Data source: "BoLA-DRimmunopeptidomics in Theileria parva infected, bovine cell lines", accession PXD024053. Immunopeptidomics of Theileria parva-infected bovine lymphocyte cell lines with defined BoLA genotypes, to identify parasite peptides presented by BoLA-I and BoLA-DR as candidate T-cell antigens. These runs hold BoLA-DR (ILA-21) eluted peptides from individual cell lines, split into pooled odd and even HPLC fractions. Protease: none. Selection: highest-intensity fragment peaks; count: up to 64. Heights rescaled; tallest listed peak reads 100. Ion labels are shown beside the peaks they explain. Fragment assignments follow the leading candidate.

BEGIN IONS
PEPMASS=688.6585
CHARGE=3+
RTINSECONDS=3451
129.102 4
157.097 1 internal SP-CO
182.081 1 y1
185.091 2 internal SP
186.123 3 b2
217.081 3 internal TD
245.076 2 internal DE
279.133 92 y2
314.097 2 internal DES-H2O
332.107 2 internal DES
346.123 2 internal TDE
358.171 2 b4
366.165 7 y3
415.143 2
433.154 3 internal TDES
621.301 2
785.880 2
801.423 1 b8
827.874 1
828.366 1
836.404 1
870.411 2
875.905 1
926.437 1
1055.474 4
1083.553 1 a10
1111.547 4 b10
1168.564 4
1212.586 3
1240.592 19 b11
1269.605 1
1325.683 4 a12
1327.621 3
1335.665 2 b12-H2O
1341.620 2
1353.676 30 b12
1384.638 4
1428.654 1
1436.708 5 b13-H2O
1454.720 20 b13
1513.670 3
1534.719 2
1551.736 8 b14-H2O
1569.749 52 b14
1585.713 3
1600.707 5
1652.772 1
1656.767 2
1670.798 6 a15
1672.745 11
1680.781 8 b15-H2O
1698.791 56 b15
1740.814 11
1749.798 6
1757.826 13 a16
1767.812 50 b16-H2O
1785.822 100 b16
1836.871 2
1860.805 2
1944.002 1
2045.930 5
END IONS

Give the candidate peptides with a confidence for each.
GKGDSSIRYFEITDESPY (confidence 99%)